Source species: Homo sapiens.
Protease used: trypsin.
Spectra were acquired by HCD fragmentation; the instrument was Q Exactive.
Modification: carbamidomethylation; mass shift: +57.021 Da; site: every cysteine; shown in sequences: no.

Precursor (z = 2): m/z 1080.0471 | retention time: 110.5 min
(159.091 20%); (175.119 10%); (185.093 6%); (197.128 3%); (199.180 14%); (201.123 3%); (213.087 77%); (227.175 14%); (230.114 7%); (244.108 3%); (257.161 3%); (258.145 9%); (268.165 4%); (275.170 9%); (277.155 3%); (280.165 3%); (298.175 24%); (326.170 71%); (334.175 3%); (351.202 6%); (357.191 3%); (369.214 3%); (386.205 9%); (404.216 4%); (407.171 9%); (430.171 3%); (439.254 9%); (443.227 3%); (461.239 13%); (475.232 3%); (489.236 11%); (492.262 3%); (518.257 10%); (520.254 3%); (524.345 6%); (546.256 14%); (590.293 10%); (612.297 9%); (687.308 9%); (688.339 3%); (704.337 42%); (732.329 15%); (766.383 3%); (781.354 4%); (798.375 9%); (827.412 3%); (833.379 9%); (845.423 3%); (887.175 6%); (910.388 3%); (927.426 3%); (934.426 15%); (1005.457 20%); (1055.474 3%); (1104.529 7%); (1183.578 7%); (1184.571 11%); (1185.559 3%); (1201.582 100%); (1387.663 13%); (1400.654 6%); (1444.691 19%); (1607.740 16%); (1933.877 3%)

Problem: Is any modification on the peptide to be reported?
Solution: No reportable modification.

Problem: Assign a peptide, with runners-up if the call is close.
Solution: LLPDIYGWPVATENWEQK (confidence 99%)

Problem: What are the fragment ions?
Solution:
| m/z | ion |
|---|---|
| 1201.582 | y10 |
| 213.087 | int(PD) |
| 326.170 | int(LPD) |
| 704.337 | y5 |
| 1005.457 | y8 |
| 159.091 | immonium W |
| 1444.691 | y12 |
| 1607.740 | y13 |
| 934.426 | y7 |
| 732.329 | int(PDIYGW) |
| 227.175 | b2 |
| 199.180 | a2 |
| 546.256 | int(PDIYG) |
| 1387.663 | y11 |
| 489.236 | int(PDIY) |
| 590.293 | y4 |
| 687.308 | y5-NH3 |
| 258.145 | y2-NH3 |
| 612.297 | int(PVATEN) |
| 275.170 | y2 |
| 407.171 | int(YGW) |
| 439.254 | b4 |
| 386.205 | y3-H2O |
| 833.379 | y6 |
| 1104.529 | y9 |
| 1183.578 | y10-H2O |
| 185.093 | int(PD-CO) |
| 404.216 | y3 |
| 268.165 | int(PVA) |
| 197.128 | int(PV) |
| 244.108 | int(GW) |
| 334.175 | int(IYG) |
| 520.254 | int(IYGW) |
| 257.161 | y2-H2O |
| 277.155 | int(IY) |
| 430.171 | int(ENW) |
| 369.214 | int(PVAT) |